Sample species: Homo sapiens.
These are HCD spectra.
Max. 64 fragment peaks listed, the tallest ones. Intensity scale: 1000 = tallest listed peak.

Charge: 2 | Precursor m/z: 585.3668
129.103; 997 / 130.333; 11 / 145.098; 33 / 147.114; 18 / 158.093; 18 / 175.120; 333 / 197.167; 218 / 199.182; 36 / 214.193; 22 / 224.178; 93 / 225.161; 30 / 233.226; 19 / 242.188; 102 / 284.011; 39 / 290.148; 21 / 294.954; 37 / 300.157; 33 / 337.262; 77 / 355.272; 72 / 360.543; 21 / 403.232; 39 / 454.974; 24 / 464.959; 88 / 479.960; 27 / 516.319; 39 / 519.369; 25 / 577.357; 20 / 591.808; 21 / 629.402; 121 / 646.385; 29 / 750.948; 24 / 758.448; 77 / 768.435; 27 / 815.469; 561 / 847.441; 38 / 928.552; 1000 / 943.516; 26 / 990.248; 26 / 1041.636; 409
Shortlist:
  KLLGELLLDR, probability 50%
  KLLGELILDR, probability 50%
Leucine and isoleucine cannot be told apart here.
Neutral mass: 1168.719 Da
Peak annotations under the best match:
- y8, 928.55
- y7, 815.47
- y9, 1041.64
- y1, 175.12
- y5, 629.40
- b2, 242.19
- b2-H2O, 224.18
- y6, 758.45
- b3-H2O, 337.26
- b3, 355.27
- y4, 516.32
- y3, 403.23
- LGE internal, 300.16
- b2-NH3, 225.16
- a2, 214.19
- y2, 290.15
- y1-NH3, 158.09